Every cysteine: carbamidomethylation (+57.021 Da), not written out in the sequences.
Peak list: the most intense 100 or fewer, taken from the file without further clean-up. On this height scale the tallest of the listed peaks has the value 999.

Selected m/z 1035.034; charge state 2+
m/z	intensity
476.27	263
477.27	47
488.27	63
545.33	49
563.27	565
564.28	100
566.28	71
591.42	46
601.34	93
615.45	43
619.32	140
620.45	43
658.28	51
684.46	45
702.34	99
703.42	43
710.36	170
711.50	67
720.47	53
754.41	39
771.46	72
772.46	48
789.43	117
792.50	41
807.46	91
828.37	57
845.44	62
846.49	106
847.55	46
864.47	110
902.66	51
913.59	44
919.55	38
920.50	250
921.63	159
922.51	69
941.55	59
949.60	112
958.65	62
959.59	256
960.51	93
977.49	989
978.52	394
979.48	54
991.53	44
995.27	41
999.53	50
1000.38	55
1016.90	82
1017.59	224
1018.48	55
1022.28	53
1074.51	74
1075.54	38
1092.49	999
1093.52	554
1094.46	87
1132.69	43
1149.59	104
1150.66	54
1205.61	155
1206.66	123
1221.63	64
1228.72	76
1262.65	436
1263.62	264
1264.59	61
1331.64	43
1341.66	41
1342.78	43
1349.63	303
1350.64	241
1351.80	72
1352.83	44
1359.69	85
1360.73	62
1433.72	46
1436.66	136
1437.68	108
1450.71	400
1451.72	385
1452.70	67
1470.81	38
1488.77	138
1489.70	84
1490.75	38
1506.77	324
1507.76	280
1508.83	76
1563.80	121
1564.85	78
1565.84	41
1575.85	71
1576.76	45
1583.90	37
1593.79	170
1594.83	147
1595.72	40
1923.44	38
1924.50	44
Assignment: SGLTFITSGIDGPLFSPTMK
Estimated confidence: high
Mods: none | Molecular formula: C94H149N21O29S | Explained intensity: 75% | Bond coverage: 11 of 19 | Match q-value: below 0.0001 | Observed mass: 2068.053 Da | Residues the ladder does not order: G2-F5, D11-G12, P13-L14, P17-K20
Ion assignments: y10 = 1092.49, y9 or b10 = 977.49, y5 = 563.27, y10 13C = 1093.52, y12 = 1262.65, y14 = 1450.71, y14 13C = 1451.72, b15 = 1506.77, y13 = 1349.63, b15 13C = 1507.76, y12 13C = 1263.62, y4 = 476.27, b10-H2O = 959.59, y8 = 920.50, y13 13C = 1350.64, y6 = 710.36, b16 = 1593.79, y8 13C = 921.63, y11 = 1205.61, b16 13C = 1594.83, b6 = 619.32, b15-H2O = 1488.77, y11 13C = 1206.66, y15 = 1563.80, b8-H2O = 789.43, b9 = 864.47, b9-H2O = 846.49, b12 = 1149.59, y5 13C = 564.28, b7-H2O = 702.34, b6-H2O = 601.34, b8 = 807.46, b14 = 1359.69, b15-H2O 13C = 1489.70, y15 13C = 1564.85, b13-H2O = 1228.72, b16-H2O = 1575.85, y6 13C = 711.50, b5-H2O = 488.27, b14 13C = 1360.73, b12 13C = 1150.66, b7 = 720.47, y5-H2O = 545.33, y4 13C = 477.27, b9-H2O 13C = 847.55, a6 = 591.42, y14-NH3 = 1433.72, b16-H2O 13C = 1576.76, y19^2 = 991.53, b7-H2O 13C = 703.42, b6 13C = 620.45, b14-H2O = 1341.66

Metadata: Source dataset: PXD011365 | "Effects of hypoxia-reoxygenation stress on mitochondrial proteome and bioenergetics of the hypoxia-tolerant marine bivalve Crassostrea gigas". The origin of the sample is Magallana gigas. Conditions of this sample: material: gill mitochondria; extract: phosphoprotein-enriched mitochondrial proteins. Digestion of the proteins employed trypsin. Fragment tolerance: 0.5 m/z.